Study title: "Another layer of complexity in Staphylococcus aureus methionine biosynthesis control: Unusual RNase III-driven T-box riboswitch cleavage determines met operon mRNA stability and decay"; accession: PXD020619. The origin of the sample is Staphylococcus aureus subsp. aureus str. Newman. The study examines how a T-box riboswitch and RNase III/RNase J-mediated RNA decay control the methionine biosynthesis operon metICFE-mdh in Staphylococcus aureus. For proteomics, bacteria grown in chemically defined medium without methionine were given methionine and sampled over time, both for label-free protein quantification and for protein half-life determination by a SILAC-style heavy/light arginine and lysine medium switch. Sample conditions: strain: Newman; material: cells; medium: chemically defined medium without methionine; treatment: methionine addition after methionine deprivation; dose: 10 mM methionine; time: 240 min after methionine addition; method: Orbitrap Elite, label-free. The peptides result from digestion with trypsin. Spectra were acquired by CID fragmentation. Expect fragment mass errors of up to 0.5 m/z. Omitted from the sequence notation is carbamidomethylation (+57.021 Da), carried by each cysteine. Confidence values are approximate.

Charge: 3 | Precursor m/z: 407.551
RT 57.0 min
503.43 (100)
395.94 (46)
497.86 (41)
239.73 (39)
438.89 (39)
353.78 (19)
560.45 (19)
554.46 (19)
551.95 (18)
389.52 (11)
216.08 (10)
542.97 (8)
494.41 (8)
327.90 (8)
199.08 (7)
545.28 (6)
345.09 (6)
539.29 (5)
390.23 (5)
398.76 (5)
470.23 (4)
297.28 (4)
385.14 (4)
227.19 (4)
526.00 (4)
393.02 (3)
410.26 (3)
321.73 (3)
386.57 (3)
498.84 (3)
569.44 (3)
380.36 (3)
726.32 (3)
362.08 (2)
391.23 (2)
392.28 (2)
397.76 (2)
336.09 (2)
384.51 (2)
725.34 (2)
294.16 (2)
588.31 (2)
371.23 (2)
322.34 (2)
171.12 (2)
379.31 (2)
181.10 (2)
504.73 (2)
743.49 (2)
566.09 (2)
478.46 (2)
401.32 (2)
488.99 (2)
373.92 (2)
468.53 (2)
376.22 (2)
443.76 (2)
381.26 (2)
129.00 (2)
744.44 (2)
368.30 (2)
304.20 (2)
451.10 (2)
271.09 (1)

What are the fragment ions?
ion	m/z
y3^2+ +FRR	239.73
y5^2+ +LD	353.78
y6^2+ +L	410.26
y7^2+ +G	438.89
y8^2+ +E	503.43
y9^2+ +N	560.45
b2 +TN	216.08
b3 +E	345.09
b2-NH3	199.08
b4-NH3	385.14

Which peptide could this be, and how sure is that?
TNEGLLDFRR (confident, 99%)

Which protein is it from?
succinate dehydrogenase (sdhA, A0A0H3K851), residues 106 to 115.

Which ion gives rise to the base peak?
The peak at m/z 503.43 is assigned to y8^2+, which represents the last 8 residues (EGLLDFRR), charge 2+.

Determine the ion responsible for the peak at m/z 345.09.
m/z 345.09 is labelled b3, which refers to the first 3 residues (TNE), charge 1+.

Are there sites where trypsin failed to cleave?
The enzyme failed to cut after R9, giving a count of 1.